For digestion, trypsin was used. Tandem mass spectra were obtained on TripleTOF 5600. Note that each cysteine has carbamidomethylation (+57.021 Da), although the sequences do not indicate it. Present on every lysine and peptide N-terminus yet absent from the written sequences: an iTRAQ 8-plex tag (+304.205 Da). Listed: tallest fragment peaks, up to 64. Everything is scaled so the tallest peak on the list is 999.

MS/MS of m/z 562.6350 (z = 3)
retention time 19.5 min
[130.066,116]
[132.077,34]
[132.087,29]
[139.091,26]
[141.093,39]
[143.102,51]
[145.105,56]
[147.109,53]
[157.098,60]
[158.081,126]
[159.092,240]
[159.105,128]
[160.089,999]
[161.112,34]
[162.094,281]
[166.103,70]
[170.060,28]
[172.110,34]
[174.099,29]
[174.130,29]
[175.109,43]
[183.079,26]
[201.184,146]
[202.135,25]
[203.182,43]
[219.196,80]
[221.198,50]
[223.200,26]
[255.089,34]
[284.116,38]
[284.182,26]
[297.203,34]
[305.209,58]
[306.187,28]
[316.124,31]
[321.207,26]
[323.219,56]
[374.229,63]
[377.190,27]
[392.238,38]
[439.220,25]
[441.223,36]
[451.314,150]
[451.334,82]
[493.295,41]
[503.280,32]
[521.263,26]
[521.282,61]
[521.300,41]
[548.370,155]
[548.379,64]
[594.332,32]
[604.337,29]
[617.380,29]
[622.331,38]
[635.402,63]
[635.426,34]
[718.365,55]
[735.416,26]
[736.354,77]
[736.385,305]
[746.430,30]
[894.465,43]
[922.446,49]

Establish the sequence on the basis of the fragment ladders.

In neutral form, the 3+ precursor at m/z 562.6350 has a mass of 1684.883 Da.

y series (read from the C-terminus; start 19.018, water plus a proton):
y1 451.314: +432.296 = K(+304.21)
y2 548.370: +97.056 = P
y3 635.402: +87.032 = S
From the last y ion up to MH+: 1050.49 = a gap, not read here

From a start of one proton (1.007), the b ions read from the N-terminal end:
b1 392.238: +391.231 = S with the terminal +304.21
b2 521.282: +129.044 = E
b3 622.331: +101.049 = T
b4 736.385: +114.054 = N
b5 922.446: +186.061 = W

The complement of y 635.402 lies 129.05 from b 922.446: E

The sequence assigned to this spectrum is SETNWESPK, and its computed mass is 1684.888 Da.

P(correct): 0.99
Assignments: 159.092 (immonium W) | 305.209 (intact tag) | 392.238 (b(1)) | 451.314 (y(1)) | 493.295 (a(2)) | 503.280 (b(2)-H2O) | 521.282 (b(2)) | 548.370 (y(2)) | 594.332 (a(3)) | 617.380 (y(3)-H2O) | 622.331 (b(3)) | 635.402 (y(3)) | 718.365 (b(4)-H2O) | 736.385 (b(4)) | 746.430 (y(4)-H2O) | 922.446 (b(5))